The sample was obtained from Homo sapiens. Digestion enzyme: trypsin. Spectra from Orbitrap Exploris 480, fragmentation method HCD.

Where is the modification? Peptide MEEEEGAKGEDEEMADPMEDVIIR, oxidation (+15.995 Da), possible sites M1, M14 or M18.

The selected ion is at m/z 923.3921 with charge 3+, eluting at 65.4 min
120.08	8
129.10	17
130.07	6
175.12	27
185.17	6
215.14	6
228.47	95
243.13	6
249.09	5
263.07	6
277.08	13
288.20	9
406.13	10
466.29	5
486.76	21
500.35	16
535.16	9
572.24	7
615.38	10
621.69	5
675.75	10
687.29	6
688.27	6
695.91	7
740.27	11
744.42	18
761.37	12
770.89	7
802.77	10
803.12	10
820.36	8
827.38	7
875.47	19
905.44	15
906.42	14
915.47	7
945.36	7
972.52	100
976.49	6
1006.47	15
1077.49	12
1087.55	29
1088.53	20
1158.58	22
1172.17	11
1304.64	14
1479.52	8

It is on M1, making the peptide M[Oxidation]EEEEGAKGEDEEMADPMEDVIIR. The evidence from b2 at 277.08, b12++ at 675.75 and b13++ at 740.27 fits M1 and not M14. The modification must be on M1, not on M18, to fit y8 at 972.52, y9 at 1087.55 and y10 at 1158.58.

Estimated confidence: very high, 99%
What each peak is:
972.52,y8
1087.55,y9
175.12,y1
1158.58,y10
486.76,y8++
875.47,y7
744.42,y6
500.35,y4
277.08,b2
740.27,b13++
675.75,b12++
406.13,b3
615.38,y5
288.20,y2
535.16,b4
1479.52,b13
572.24,int PMEDV
249.09,a2